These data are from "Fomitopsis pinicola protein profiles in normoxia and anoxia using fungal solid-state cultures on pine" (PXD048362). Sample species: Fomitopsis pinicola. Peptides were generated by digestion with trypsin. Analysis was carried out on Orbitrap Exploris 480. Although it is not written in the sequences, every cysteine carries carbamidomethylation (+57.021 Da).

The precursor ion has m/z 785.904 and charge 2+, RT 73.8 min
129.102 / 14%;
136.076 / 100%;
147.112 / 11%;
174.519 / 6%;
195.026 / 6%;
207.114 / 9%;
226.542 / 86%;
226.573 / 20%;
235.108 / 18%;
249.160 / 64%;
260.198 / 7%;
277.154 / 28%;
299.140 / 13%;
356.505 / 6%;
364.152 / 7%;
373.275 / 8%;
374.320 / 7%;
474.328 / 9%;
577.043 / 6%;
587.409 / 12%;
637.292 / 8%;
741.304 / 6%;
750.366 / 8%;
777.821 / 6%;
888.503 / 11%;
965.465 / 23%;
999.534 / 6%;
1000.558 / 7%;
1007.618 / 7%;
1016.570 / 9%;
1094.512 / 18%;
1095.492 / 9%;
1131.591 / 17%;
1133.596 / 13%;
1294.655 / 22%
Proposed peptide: IYYDQDADLTLLK (confidence 0.99)
Modifications: none; Bonds covered: 9 of 12; Precursor neutral mass: 1569.793 Da
Ions assigned: {"129.102": "y1-H2O+", "136.076": "immonium Y", "147.112": "y1+", "249.160": "a2+", "260.198": "y2+", "277.154": "b2+", "373.275": "y3+", "474.328": "y4+", "587.409": "y5+", "888.503": "y8+", "999.534": "y9-NH3+", "1016.570": "y9+", "1131.591": "y10+", "1294.655": "y11+"}
Looks chimeric with: YAELESQLEDFAR (2+, m/z 785.87): b2+ 235.108, b3+ 364.152, y5+ 637.292, y8+ 965.465, y9+ 1094.512